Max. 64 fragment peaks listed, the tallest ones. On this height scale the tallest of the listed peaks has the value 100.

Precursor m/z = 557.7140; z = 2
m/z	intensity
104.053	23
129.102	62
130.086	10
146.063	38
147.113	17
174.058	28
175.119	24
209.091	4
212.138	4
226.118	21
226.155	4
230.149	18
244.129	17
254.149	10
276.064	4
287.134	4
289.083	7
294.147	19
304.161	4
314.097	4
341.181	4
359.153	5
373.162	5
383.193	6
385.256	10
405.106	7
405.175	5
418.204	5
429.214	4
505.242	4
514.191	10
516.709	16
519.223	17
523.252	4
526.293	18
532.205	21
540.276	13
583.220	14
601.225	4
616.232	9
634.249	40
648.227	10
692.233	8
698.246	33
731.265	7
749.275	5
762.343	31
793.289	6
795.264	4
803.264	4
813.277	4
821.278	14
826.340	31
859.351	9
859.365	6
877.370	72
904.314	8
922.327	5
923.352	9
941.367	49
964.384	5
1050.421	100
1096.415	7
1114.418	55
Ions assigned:
| m/z | ion |
|---|---|
| 147.113 | y1+ |
| 294.147 | y2+ |
| 583.220 | y4+ |
| 698.246 | y5+ |
| 826.340 | y6+ |
| 941.367 | y7+ |
| 174.058 | b1+ |
| 289.083 | b2+ |
| 532.205 | b4+ |
| 692.233 | b5+ |
| 821.278 | b6+ |
| 129.102 | y1-H2O+ |
| 130.086 | y1-NH3+ |
| 230.149 | y2-CH4SO+ |
| 405.175 | y3-H2O+ |
| 519.223 | y4-CH4SO+ |
| 634.249 | y5-CH4SO+ |
| 762.343 | y6-CH4SO+ |
| 877.370 | y7-CH4SO+ |
| 923.352 | y7-H2O+ |
| 514.191 | b4-H2O+ |
| 803.264 | b6-H2O+ |
| 904.314 | b7-CH4SO+ |
| 146.063 | a1+ |
| 793.289 | a6+ |
| 1114.418 | precursor+ |
| 359.153 | internal DKD |
| 405.106 | internal DC[Carbamidomethyl]E |
| 104.053 | imm(M) |
Proposed sequence: [Acetyl]-MDKDC[Carbamidomethyl]EM[Oxidation]K
Confidence: 99%
Modifications: acetylation on the N-terminus, carbamidomethylation on C5 and oxidation on M7 | Monoisotopic mass: 1113.4141 Da | Matched intensity: 65% | Bonds covered: 7 of 7 | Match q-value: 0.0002 | Measured neutral mass: 1113.413 Da | Order not fixed by the main ion series: none

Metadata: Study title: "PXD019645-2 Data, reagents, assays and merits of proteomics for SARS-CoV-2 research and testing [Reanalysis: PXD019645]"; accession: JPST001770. Digestion protease: trypsin. The instrument used was Orbitrap Fusion Lumos.